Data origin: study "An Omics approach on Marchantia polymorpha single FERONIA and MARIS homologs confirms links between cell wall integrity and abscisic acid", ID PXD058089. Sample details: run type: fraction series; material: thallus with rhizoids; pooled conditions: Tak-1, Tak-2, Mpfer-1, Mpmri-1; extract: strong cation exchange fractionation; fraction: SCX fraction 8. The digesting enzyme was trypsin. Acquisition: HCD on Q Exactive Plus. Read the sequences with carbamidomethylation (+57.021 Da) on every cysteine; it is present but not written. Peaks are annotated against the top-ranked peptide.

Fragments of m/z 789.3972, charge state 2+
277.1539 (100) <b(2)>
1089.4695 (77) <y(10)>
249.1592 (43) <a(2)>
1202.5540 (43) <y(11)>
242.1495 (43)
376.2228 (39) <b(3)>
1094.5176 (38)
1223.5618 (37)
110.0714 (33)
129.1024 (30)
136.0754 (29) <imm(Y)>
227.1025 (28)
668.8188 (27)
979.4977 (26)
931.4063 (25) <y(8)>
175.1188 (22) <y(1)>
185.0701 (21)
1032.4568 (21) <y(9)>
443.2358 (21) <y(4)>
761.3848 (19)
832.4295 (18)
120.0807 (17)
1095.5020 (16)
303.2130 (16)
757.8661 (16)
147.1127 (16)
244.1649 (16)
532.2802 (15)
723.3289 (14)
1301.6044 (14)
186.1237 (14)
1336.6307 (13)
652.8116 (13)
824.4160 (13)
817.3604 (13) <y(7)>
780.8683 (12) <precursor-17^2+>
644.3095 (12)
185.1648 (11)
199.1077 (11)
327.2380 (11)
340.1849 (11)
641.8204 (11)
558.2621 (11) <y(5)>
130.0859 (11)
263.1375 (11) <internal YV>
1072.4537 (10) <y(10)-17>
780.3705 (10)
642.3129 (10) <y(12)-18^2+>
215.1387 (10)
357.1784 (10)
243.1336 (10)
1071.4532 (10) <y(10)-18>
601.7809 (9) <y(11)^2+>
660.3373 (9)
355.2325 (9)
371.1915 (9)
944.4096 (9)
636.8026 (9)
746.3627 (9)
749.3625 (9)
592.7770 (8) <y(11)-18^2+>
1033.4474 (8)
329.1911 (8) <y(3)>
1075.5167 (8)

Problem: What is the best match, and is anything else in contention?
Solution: LYVLGTNCVDNGPR (high, 90%)
Probably mixed in: AGILEDFATQGGDRK, 2+, precursor 789.40. Ions: 147.1127 = y(1); 242.1495 = b(3); 303.2130 = y(2); 355.2325 = b(4); 532.2802 = y(5); 660.3373 = y(6); 761.3848 = y(7); 832.4295 = y(8); 979.4977 = y(9); 1094.5176 = y(10); 1223.5618 = y(11)